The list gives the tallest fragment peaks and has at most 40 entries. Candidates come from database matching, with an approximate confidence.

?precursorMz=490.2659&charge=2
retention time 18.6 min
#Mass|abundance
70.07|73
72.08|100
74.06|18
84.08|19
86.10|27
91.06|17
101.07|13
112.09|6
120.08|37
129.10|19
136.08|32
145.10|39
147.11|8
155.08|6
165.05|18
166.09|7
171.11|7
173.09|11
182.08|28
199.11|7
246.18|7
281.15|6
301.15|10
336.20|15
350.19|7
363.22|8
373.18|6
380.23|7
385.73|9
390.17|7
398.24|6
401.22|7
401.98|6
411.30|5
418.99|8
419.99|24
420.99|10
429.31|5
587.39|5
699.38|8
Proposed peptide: PTKAPGFVY 98%
Molecular formula: C48H70N10O12
Monoisotopic mass: 978.5175 Da
Precursor error: -0.2 ppm
Bonds covered: 4 of 8
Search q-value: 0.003
Protein's organism: Homo sapiens
Observed mass: 978.517 Da
Order not fixed by the main ion series: P1-T2, K3-A4, P5-F7
Peak labels:
72.08	V immonium
70.07	P immonium
120.08	F immonium
136.08	Y immonium
182.08	y1
84.08	K-NH3 immonium
74.06	T immonium
699.38	b7
380.23	b4-H2O
171.11	a2
199.11	b2
401.22	int(PGFV)
350.19	b7^2
155.08	int(PG)
398.24	b4
373.18	int(APGF)
281.15	y2

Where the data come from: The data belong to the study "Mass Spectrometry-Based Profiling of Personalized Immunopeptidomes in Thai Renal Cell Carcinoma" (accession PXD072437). The specimen is from Homo sapiens. Experimental condition: material: kidney tumour tissue; clinical group: renal cell carcinoma; extract: HLA class I immunopeptides (W6/32 immunoprecipitation); fraction: 2. Keep in mind that nobody digested this sample with a protease before measuring it. Spectrometer: Q Exactive HF.